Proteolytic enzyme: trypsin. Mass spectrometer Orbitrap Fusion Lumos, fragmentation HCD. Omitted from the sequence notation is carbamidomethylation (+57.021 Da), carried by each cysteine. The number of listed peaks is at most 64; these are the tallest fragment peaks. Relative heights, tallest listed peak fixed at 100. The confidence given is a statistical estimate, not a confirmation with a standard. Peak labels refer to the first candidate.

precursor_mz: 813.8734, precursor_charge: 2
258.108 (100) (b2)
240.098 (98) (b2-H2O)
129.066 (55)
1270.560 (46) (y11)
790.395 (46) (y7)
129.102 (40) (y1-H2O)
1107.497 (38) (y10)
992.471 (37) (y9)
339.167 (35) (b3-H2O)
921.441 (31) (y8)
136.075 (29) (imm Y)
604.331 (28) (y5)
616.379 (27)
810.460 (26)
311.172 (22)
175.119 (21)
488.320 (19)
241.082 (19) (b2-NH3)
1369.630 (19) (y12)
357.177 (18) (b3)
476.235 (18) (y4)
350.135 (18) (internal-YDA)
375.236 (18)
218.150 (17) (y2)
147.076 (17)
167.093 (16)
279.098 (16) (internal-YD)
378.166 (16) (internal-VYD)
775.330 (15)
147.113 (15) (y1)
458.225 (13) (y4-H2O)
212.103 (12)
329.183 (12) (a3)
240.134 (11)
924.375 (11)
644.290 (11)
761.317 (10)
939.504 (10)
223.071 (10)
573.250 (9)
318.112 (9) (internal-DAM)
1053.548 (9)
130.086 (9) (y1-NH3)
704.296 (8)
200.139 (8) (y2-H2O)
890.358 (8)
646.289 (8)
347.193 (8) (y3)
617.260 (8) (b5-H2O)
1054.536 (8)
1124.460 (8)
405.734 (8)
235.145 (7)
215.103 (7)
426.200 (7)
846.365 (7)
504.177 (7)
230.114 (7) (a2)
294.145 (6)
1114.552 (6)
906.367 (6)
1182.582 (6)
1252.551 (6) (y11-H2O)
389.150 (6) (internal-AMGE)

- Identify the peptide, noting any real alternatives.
    EQVYDAMGEKEEAK (99%)

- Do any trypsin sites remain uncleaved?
  Number missed: 1, directly after K10.

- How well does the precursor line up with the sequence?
  The calculated m/z comes out at 813.8694, for an error of +4.9 ppm.